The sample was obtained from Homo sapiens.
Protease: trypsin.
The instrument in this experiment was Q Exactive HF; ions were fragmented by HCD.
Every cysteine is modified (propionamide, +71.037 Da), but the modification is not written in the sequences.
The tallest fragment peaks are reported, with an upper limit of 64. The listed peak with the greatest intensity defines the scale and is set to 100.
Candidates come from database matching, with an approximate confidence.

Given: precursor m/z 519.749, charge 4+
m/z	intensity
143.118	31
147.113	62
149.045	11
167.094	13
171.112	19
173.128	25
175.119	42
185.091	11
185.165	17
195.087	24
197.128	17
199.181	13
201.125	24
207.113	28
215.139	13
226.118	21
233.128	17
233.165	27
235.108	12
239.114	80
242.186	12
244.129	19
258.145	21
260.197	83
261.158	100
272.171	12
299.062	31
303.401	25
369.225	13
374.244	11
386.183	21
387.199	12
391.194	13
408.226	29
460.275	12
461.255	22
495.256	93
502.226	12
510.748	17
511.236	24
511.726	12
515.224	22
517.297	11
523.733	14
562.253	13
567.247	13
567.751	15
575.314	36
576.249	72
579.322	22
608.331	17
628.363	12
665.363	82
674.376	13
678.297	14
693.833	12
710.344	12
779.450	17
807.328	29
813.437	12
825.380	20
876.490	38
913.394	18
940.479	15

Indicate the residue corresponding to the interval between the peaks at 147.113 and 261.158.
Here the gap is 114.045, a match for asparagine (N) with its residue mass of 114.043.

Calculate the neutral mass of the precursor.
Neutral mass = 4 × (m/z − 1.00728) = 2074.967 Da.

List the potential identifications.
THFEYEKESPYGLSFNK, 99%

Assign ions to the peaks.
m/z 147.113: y1
m/z 261.158: y2
m/z 408.226: y3
m/z 495.256: y4
m/z 665.363: y6
m/z 239.114: b2
m/z 386.183: b3
m/z 515.224: b4
m/z 678.297: b5
m/z 807.328: b6
m/z 576.249: b9++
m/z 244.129: y2-NH3
m/z 391.194: y3-NH3
m/z 523.733: b8-H2O++
m/z 567.247: b9-H2O++
m/z 143.118: int GL-CO
m/z 171.112: int GL
m/z 173.128: int LS-CO
m/z 185.091: int SP
m/z 201.125: int LS
m/z 207.113: int SF-CO
m/z 235.108: int SF
m/z 258.145: int EK
m/z 567.751: b9-H2O++ iso1

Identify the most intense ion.
Ion y2 is the peak at m/z 261.158: the last 2 residues (NK), charge 1+.